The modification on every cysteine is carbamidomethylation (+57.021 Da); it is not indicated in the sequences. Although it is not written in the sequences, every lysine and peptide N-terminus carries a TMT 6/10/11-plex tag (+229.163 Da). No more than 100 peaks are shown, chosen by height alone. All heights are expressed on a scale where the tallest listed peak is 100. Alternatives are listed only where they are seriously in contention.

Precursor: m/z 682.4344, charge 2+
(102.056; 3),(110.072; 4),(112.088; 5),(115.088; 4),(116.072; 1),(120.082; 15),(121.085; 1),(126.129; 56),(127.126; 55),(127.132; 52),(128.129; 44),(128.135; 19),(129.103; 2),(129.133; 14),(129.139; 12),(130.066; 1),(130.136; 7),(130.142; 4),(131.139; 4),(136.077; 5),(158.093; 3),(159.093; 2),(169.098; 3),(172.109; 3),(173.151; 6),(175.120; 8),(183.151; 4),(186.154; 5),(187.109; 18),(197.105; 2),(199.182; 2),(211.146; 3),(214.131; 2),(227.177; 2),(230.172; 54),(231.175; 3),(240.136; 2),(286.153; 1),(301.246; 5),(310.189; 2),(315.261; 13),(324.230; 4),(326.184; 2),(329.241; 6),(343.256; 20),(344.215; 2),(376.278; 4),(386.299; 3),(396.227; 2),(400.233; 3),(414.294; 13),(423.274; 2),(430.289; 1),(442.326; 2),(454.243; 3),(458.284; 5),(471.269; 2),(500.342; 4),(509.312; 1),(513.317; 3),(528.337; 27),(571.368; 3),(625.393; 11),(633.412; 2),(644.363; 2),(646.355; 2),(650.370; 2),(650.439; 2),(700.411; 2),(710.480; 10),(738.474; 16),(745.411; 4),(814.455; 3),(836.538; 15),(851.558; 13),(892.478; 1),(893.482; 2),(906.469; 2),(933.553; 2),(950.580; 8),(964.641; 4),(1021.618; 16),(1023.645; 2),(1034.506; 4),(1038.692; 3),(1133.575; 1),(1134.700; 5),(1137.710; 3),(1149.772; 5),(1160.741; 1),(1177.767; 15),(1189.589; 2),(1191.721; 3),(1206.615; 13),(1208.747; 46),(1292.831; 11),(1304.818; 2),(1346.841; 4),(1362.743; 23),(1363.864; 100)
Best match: LANPILIGRPA (99%)
Modifications: only the fixed ones; Mass error: -0.6 ppm; Explained intensity: 71%; Cleavages seen: 8 of 10; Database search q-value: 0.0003; Taxon: Cupriavidus necator; Observed mass: 1362.854 Da
Assignments:
112.088  immonium R-NH3
126.129  tag reporter
127.126  tag reporter
127.132  tag reporter
128.129  tag reporter
128.135  tag reporter
129.133  tag reporter
129.139  tag reporter
130.136  tag reporter
130.142  tag reporter
131.139  tag reporter
169.098  y2-H2O
187.109  y2
230.172  cleaved tag
231.175  cleaved tag isotope
315.261  a1
324.230  internal-PIL
326.184  y3-NH3
343.256  b1
386.299  a2
396.227  internal-ANPI
400.233  y4
414.294  b2
500.342  a3
513.317  y5
528.337  b3
625.393  b4
650.439  internal-PILIGR
710.480  a5
738.474  b5
836.538  y8
851.558  b6
933.553  y9-NH3
950.580  y9
964.641  b7
1021.618  y10
1149.772  a9
1160.741  b9-NH3
1177.767  b9
1363.864  precursor

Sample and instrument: The specimen is from Cupriavidus necator H16. Sample details: strain: H16; material: cells. The protease used was trypsin. Source instrument: Q Exactive. Fragment m/z values are singly charged equivalents where a charge could be assigned, and as recorded otherwise.